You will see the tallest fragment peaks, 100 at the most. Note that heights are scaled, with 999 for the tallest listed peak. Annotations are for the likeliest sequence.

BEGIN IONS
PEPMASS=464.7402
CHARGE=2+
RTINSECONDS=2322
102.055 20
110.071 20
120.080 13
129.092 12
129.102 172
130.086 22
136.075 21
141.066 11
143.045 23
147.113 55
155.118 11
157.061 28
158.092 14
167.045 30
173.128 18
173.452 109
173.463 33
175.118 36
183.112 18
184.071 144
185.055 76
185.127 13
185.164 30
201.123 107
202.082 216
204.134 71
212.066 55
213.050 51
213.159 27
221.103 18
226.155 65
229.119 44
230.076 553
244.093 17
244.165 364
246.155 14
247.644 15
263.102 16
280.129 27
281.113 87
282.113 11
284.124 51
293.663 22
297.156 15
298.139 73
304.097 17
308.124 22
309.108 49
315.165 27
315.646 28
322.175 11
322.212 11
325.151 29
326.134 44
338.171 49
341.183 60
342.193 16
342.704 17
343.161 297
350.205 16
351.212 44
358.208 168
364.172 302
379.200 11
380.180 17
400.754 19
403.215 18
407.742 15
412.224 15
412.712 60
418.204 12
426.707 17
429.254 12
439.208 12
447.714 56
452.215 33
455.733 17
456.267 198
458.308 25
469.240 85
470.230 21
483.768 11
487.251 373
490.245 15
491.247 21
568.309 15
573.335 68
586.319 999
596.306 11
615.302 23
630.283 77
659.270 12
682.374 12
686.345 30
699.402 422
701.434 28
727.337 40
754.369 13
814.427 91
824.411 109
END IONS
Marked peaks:
147.11 → y1 +K
244.17 → y2 +P
358.21 → y3 +N
487.25 → y4 +E
586.32 → y5 +V
293.66 → y5++
699.40 → y6 +I
350.21 → y6++
814.43 → y7 +D
230.08 → b2 +ND
343.16 → b3 +I
129.10 → y1-H2O
130.09 → y1-NH3
226.16 → y2-H2O
341.18 → y3-NH3
469.24 → y4-H2O
568.31 → y5-H2O
682.37 → y6-NH3
212.07 → b2-H2O
213.05 → b2-NH3
325.15 → b3-H2O
326.13 → b3-NH3
202.08 → a2
315.17 → a3
455.73 → p-H2O++
185.16 → internal IV-CO
201.12 → internal DI-CO
213.16 → internal IV
229.12 → internal DI
244.09 → internal EN
102.06 → imm E
ID: NDIVENPK (very high)
Mods: none | Chemical formula: C39H65N11O15 | Precursor error: -0.3 ppm | Share of listed intensity explained: 63% | Measured neutral mass: 927.466 Da

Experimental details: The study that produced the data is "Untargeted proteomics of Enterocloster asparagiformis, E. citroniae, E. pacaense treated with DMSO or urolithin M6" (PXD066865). Sample details: material: cell lysate; treatment: vehicle (DMSO); time: 4 h. Proteolytic enzyme: trypsin. The measurements were made on Orbitrap Fusion.